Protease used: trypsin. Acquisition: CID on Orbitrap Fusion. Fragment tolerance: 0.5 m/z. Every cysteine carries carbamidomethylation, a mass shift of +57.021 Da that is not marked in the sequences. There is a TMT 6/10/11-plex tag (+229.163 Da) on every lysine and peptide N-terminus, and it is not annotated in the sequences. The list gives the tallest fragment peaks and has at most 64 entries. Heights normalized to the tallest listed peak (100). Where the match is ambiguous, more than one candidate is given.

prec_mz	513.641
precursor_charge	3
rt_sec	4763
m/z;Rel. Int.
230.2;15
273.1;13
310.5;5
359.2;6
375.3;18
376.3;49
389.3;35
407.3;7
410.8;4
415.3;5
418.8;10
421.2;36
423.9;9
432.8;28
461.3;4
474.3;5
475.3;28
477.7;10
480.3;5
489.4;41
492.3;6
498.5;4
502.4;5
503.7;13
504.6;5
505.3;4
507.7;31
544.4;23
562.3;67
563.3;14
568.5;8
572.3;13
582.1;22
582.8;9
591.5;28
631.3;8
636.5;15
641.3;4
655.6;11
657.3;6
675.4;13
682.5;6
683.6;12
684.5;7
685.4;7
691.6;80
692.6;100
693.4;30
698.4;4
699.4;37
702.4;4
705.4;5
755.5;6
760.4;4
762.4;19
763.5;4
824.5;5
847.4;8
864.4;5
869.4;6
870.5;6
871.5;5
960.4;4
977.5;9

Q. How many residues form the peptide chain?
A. A total of 8 residues.

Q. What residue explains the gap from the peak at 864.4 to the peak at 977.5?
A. Gap: 113.1 | Match: leucine or isoleucine (L/I) | Residue mass: 113.1

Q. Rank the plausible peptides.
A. RYVESLWK, probability 99%

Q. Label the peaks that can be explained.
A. y2+ (562.3), y1+ (376.3), b6++ (489.4), b4++ (389.3), prec-H2O+++ (507.7), b5++ (432.8), y2-H2O+ (544.4), b7++ (582.1), y4+ (762.4), y2+ 13C (563.3), y3+ (675.4), b6+ (977.5), b5-H2O++ (423.9), y7-H2O++ (568.5), b3-NH3+ (631.3), y1-NH3+ (359.2), b5+ (864.4), y4+ 13C (763.5)

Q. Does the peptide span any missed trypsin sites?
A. Total missed: 1 (after R1).

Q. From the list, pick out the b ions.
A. b4, b5, b6 and b7.